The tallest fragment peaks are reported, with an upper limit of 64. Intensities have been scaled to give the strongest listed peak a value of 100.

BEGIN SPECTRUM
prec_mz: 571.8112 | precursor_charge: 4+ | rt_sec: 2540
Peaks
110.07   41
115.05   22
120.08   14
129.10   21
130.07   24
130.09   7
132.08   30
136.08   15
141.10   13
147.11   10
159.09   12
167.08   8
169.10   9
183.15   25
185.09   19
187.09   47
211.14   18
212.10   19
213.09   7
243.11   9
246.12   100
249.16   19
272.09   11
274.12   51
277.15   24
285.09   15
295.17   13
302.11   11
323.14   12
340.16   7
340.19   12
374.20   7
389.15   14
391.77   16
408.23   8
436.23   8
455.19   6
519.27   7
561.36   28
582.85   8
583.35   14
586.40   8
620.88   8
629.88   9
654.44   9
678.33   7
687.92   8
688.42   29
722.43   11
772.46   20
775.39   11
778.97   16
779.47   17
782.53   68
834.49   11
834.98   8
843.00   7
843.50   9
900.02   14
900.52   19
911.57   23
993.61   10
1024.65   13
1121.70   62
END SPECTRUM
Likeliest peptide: SWDPNQLNAHPLEPVLRGLK
Estimated probability: 99%
Mods: none; Calculated monoisotopic mass: 2283.2124 Da; Intensity explained: 64%; Observed mass: 2283.216 Da; Stretches of unproven order: S1-W2, N8-A9, P14-V15, L16-L19
Fragment annotation: 147.11 y1, 586.40 y5, 782.53 y7, 391.77 y7^2+, 911.57 y8, 1024.65 y9, 1121.70 y10, 561.36 y10^2+, 629.88 y11^2+, 722.43 y13^2+, 778.97 y14^2+, 843.00 y15^2+, 900.02 y16^2+, 274.12 b2, 389.15 b3, 129.10 y1-H2O, 130.09 y1-NH3, 620.88 y11-H2O^2+, 678.33 b12-H2O^2+, 246.12 a2, 183.15 int PL-CO, 185.09 int DP-CO, 211.14 int PL, 212.10 int PN, 213.09 int DP, 243.11 int NQ, 302.11 int WD, 323.14 int NAH, 340.19 int PLE, 436.23 int LNAH, 455.19 int DPNQ, 110.07 imm H, 159.09 imm W, 779.47 y14^2+ isotope, 843.50 y15^2+ isotope, 900.52 y16^2+ isotope

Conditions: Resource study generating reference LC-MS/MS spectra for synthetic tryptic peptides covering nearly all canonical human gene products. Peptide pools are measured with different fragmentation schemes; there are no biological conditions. Conditions of this sample: run type: standard. The fragments were produced by HCD. Origin: chemical peptide synthesis.